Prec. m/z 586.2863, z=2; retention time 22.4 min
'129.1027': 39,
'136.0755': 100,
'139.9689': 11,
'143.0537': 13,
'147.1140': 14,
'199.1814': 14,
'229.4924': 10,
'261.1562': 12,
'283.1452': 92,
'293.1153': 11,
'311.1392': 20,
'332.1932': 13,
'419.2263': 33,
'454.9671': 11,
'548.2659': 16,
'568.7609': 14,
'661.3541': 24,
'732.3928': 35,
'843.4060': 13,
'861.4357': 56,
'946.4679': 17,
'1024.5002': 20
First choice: FYEALESANK
Match probability: 99%
Mods: none; Share of listed intensity explained: 83%; Precursor neutral mass: 1170.558 Da; Order not fixed by the main ion series: none
Ion assignments: {"147.1140": "y(1)", "261.1562": "y(2)", "332.1932": "y(3)", "419.2263": "y(4)", "548.2659": "y(5)", "661.3541": "y(6)", "732.3928": "y(7)", "861.4357": "y(8)", "1024.5002": "y(9)", "311.1392": "b(2)", "129.1027": "y(1)-18", "283.1452": "a(2)", "293.1153": "internal YE", "136.0755": "immonium Y"}

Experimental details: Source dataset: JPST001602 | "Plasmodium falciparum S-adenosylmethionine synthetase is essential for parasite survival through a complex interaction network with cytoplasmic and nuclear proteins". The sample: organism: Plasmodium falciparum; strain: NF54; extract: streptavidin pull-down of biotinylated proteins; method: nanoLC-MS/MS Orbitrap Exploris 480 DDA positive mode. Peptides were generated by digestion with trypsin. The method of fragmentation was HCD.